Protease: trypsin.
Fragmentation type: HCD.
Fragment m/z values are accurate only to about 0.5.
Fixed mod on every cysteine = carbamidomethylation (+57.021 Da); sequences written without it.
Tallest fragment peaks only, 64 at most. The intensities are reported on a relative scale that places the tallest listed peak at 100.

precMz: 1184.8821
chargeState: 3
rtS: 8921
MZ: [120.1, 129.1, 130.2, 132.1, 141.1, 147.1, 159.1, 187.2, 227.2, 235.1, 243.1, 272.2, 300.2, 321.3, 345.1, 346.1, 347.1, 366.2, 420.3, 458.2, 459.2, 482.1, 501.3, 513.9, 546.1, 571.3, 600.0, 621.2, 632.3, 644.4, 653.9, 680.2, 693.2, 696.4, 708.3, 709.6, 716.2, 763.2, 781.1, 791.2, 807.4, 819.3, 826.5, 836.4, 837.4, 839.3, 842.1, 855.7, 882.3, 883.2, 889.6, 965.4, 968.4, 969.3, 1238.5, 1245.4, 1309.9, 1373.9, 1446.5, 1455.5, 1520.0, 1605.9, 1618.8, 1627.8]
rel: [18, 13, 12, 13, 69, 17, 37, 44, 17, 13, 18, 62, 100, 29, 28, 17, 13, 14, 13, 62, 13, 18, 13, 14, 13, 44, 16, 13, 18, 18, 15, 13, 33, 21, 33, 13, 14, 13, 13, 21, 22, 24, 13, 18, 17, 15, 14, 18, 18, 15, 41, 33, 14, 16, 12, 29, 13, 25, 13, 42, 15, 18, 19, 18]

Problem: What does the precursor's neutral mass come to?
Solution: The calculation (m/z − 1.00728) × 3 returns 3551.624 Da.

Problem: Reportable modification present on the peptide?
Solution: None to report.

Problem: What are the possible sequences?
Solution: LWTDQYEEAFTNQYSADVQNALEQHLHSSK
Confidence in the match: 0.99

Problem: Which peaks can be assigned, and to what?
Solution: 300.2 -> b2; 272.2 -> a2; 458.2 -> y4; 571.3 -> y5; 1455.5 -> y25++; 159.1 -> W immonium; 708.3 -> y6; 965.4 -> y8; 321.3 -> y3; 1373.9 -> y24++; 807.4 -> b6; 696.4 -> y12++; 632.3 -> y11++; 1605.9 -> y14; 644.4 -> b5; 120.1 -> F immonium; 882.3 -> y16++; 836.4 -> y7; 147.1 -> y1; 839.3 -> y15++; 459.2 -> y4 isotope; 129.1 -> y1-H2O; 1238.5 -> b21++

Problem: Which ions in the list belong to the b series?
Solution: b2, b5, b6 and b21.

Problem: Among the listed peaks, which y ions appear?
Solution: y1, y3, y4, y5, y6, y7, y8, y11, y12, y14, y15, y16, y24 and y25.